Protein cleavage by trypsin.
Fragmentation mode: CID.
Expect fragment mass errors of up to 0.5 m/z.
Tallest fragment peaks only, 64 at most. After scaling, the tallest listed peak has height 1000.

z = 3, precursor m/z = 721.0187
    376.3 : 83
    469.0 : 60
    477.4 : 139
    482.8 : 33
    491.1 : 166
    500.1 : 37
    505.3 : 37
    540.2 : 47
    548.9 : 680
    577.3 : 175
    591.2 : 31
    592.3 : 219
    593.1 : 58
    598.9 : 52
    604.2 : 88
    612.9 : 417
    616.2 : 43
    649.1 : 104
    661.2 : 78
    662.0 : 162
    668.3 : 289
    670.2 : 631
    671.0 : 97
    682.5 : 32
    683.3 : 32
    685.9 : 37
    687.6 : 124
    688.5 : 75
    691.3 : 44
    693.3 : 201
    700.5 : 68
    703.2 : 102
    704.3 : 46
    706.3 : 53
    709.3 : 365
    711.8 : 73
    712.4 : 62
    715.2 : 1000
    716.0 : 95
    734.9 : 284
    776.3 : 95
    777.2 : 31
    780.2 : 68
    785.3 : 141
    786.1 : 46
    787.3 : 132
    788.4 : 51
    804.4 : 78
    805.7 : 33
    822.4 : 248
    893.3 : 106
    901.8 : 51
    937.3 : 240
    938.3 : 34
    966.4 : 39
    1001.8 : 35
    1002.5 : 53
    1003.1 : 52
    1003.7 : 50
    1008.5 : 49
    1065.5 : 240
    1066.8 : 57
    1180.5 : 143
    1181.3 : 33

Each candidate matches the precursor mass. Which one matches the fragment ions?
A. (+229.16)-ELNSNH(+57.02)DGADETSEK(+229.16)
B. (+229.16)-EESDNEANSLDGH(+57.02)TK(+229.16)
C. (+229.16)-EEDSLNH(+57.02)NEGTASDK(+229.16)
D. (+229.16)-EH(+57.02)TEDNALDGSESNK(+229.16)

A

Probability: 90%
Identified fragments:
715.2 p-H2O 3+
548.9 b7 2+
670.2 b10 2+
612.9 b9 2+
734.9 b11 2+
822.4 y5
937.3 y6
1065.5 y8
592.3 y3
693.3 y4
577.3 b8 2+
491.1 b6 2+ or y11-H2O 3+
1180.5 y9
785.3 b12 2+
787.3 b5
687.6 y10 2+
776.3 b12-H2O 2+
604.2 b9-NH3 2+ or b9-H2O 2+
376.3 y1
804.4 y5-H2O
593.1 y3 13C
901.8 y14 2+
1008.5 y7
505.3 y2
938.3 y6 13C
1181.3 y9 13C